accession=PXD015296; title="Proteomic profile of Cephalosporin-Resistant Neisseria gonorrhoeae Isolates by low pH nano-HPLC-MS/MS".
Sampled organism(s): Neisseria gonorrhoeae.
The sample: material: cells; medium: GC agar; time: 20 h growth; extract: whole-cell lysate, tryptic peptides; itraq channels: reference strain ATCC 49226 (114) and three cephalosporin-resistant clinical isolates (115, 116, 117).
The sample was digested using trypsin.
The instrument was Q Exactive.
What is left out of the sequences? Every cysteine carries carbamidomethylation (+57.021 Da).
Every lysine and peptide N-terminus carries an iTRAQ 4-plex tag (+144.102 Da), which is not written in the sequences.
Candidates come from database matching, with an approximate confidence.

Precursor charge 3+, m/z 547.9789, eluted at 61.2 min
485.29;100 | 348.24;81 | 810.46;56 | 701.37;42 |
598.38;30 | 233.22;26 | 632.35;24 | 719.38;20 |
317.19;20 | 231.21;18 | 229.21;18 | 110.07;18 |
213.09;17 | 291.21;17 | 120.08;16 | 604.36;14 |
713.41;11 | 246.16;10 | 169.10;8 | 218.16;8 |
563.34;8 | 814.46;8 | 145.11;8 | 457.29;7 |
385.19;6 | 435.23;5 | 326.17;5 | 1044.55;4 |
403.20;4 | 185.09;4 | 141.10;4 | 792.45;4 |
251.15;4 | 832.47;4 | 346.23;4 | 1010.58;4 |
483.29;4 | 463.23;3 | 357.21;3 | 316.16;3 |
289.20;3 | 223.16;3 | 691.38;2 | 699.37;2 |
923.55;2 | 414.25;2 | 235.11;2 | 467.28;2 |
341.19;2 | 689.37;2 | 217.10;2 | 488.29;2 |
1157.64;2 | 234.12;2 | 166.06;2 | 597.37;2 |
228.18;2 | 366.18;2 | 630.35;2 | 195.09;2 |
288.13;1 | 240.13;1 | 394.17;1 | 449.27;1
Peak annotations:
  110.07 Imm-H
  120.08 Imm-F
  141.10 int(AP-CO)
  145.11 intact tag
  169.10 int(AP)
  185.09 int(PD-CO)
  195.09 int(HG)
  213.09 int(PD)
  217.10 int(FS-H2O)
  218.16 a1
  223.16 int(LH-CO)
  235.11 int(FS)
  240.13 int(APA)
  246.16 b1
  251.15 int(LH)
  289.20 a2
  291.21 y1
  316.16 int(PAF)
  317.19 b2
  326.17 int(LPD)
  348.24 y2
  357.21 y5^2
  366.18 int(DLH)
  403.20 int(PAFS)
  414.25 b3
  463.23 int(PDLH)
  598.38 y4
  604.36 a5
  632.35 b5
  701.37 b6-H2O
  713.41 y5
  719.38 b6
  792.45 y6-H2O
  810.46 y6
  814.46 b7-H2O
  832.47 b7
  923.55 y7
  1010.58 y8
  1044.55 b9
  1157.64 b10
Sequences that fit: {"TAPAFSLPDLHGK": "99%"}
Mods: only the fixed ones; Elemental formula: C70[13C]6H120N18[15N]2O20; Monoisotopic mass: 1640.9130 Da; Precursor error: +1.2 ppm; Explained intensity: 68%; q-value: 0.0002; Protein match: Thioredoxin (resA_3, A0A1D3HJQ5); Residues: 27-39; Taxon: Neisseria gonorrhoeae